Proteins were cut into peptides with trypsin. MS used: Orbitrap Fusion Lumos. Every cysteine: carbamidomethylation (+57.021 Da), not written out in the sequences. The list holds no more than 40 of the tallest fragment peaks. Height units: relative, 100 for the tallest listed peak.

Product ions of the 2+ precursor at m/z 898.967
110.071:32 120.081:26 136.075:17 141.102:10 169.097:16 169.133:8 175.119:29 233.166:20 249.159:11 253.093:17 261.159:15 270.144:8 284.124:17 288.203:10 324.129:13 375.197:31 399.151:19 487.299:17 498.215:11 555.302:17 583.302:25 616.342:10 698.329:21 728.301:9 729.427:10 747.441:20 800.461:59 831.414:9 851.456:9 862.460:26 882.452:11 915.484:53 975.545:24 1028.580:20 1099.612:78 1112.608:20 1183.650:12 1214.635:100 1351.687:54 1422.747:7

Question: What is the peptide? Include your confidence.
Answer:
1. FLNAHDAIDALEAQLR (99%)

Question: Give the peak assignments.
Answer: 110.071: imm H | 120.081: imm F | 175.119: y1 | 233.166: a2 | 253.093: int HD | 261.159: b2 | 288.203: y2 | 324.129: int AHD | 375.197: b3 | 487.299: y4 | 555.302: a5 | 583.302: b5 | 616.342: y5 | 698.329: b6 | 729.427: y6 | 800.461: y7 | 882.452: b8 | 915.484: y8 | 1028.580: y9 | 1099.612: y10 | 1214.635: y11 | 1351.687: y12 | 1422.747: y13

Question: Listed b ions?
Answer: b2, b3, b5, b6 and b8.